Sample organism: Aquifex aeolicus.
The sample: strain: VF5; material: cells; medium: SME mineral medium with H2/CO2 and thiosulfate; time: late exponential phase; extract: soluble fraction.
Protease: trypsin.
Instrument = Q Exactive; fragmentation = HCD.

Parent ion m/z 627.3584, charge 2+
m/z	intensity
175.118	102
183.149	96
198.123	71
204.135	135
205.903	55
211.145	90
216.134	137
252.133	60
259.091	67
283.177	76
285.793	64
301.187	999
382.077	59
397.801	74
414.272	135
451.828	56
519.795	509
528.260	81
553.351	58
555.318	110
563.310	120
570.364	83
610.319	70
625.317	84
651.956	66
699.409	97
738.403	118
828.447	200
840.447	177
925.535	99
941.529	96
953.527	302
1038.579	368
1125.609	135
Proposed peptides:
#1 KSPLEEGVLPGK [0.99]
Elemental formula: C56H96N14O18 | Calculated monoisotopic mass: 1252.7027 Da | Error: -0.4 ppm | Backbone bonds with an ion: 9 of 11 | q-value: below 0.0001 | Protein match: Type 2 topoisomerase subunit B (gyrB, O67137) | Position in protein: 400-411 | Precursor neutral mass: 1252.702 Da | Order not shown by the fragments: G7-V8, G11-K12
Explained peaks: 183.149 = int(PL-CO), 198.123 = b2-H2O+, 204.135 = y2+, 211.145 = int(PL), 216.134 = b2+, 259.091 = int(EE), 283.177 = y3-H2O+, 301.187 = y3+, 414.272 = y4+, 519.795 = y10++, 555.318 = b5+, 563.310 = y11++, 570.364 = y6+, 625.317 = int(PLEEGV), 699.409 = y7+, 828.447 = y8+, 840.447 = b8+, 925.535 = a9+, 941.529 = y9+, 953.527 = b9+, 1038.579 = y10+, 1125.609 = y11+